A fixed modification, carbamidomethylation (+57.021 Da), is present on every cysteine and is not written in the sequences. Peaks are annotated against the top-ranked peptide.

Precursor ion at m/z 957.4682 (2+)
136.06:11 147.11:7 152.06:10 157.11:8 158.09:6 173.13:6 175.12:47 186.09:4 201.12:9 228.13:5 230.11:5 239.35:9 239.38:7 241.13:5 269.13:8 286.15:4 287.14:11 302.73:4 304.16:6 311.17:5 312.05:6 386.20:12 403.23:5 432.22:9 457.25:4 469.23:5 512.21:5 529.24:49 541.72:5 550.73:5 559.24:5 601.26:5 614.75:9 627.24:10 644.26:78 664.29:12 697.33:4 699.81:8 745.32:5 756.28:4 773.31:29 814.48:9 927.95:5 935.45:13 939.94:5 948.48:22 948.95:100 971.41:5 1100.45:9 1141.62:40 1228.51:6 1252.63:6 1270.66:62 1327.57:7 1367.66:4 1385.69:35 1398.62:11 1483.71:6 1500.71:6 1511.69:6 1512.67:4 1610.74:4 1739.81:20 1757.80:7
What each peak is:
y(1)-18	157.11
y(1)-17	158.09
y(1)	175.12
int(QV)	228.13
b(2)-17	269.13
b(2)	286.15
y(2)-17	287.14
y(2)	304.16
y(3)-17	386.20
y(3)	403.23
b(4)-17	512.21
b(4)	529.24
b(9)-18^2	541.72
b(9)^2	550.73
b(10)^2	614.75
b(5)-17	627.24
b(5)	644.26
b(11)^2	664.29
b(12)^2	699.81
b(6)-17	756.28
b(6)	773.31
y(7)	814.48
precursor-17^2	948.95
b(8)	971.41
b(9)	1100.45
y(10)	1141.62
b(10)	1228.51
y(11)-18	1252.63
y(11)	1270.66
b(11)	1327.57
y(12)-18	1367.66
y(12)	1385.69
b(12)	1398.62
y(13)-17	1483.71
y(13)	1500.71
b(13)	1511.69
b(14)	1610.74
b(15)	1739.81
y(15)	1757.80
Possible identities:
  REQDDEPTEQVAIVER (99%)
Modified residues: none
Calculated monoisotopic mass: 1912.9126 Da
Matched intensity: 79%
Cleavages seen: 14 of 15
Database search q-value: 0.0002
Protein match: Vitellogenin-6 (vit-6, P18948)
Residues: 1549-1564
Taxon: Caenorhabditis elegans
Observed mass: 1912.922 Da

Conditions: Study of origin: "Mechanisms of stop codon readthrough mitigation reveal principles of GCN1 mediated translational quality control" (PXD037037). Organisms in this study: Caenorhabditis elegans and Homo sapiens. The proteins had been digested by trypsin. MS2 spectra: HCD, acquired on Q Exactive HF.